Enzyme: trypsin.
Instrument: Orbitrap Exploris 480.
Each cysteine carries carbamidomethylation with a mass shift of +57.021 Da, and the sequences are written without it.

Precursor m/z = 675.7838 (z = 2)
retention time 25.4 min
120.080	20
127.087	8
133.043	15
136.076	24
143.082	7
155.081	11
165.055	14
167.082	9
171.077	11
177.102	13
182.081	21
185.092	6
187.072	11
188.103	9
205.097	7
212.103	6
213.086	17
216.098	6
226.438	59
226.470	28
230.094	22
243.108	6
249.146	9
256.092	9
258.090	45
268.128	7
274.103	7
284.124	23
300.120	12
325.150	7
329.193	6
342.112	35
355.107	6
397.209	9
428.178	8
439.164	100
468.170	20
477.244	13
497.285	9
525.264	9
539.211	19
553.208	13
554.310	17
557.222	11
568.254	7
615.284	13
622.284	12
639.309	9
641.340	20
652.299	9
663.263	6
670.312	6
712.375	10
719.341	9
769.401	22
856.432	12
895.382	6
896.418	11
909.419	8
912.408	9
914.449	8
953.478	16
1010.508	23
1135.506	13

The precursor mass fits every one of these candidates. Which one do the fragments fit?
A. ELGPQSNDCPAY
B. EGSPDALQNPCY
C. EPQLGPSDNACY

B = EGSPDALQNPCY. Number of matched b and y ions: 3 for A, 9 for B and 3 for C.

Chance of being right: 99%
Fragment ions: 182.08 (y1), 342.11 (y2), 439.16 (y3), 553.21 (y4), 187.07 (b2), 274.10 (b3), 557.22 (b6), 670.31 (b7), 912.41 (b9), 256.09 (b3-H2O), 468.17 (b5-H2O), 539.21 (b6-H2O), 652.30 (b7-H2O), 895.38 (b9-NH3), 284.12 (int PDA), 300.12 (int SPD), 397.21 (int PDAL), 525.26 (int PDALQ), 639.31 (int PDALQN), 133.04 (Imm-C(cam)), 136.08 (Imm-Y)